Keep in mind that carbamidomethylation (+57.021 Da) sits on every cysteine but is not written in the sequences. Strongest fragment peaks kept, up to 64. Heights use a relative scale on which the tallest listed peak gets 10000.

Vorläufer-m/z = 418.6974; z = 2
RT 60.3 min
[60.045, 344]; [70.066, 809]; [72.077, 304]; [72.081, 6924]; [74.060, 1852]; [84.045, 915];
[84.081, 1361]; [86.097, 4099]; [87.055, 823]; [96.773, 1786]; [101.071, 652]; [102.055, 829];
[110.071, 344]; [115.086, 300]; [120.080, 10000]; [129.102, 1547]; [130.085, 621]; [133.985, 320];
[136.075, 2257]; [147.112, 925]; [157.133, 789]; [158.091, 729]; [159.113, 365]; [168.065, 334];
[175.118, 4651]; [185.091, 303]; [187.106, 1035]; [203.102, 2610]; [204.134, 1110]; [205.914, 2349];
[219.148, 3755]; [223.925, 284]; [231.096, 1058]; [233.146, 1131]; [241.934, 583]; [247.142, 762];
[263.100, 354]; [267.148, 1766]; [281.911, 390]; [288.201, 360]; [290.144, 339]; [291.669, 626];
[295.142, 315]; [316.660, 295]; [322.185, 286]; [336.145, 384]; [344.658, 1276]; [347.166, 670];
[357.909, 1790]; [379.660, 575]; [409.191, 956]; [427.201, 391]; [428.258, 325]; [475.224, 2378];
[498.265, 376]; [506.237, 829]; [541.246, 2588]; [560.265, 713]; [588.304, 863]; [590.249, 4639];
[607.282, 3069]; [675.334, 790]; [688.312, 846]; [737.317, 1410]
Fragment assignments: [(72.081, "imm(V)"), (84.045, "imm(Q-NH3)"), (101.071, "imm(Q)"), (120.080, "imm(F)"), (158.091, "y1-NH3"), (175.118, "y1"), (219.148, "a2"), (247.142, "b2"), (263.100, "internal-FD"), (290.144, "y2"), (347.166, "y3"), (475.224, "y4"), (590.249, "y5"), (737.317, "y6")]
Best candidate: VFDQGDR, 0.99
Elemental formula: C35H53N11O13
Mass error: -2.6 ppm
Bond coverage: 6 of 6
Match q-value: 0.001
Neutral mass: 835.380 Da

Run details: Conditions of this sample: organism: Synechococcus; treatment: cyanophage infection. Digest: trypsin. The peptide ions were fragmented by HCD; the mass spectrometer was Q Exactive.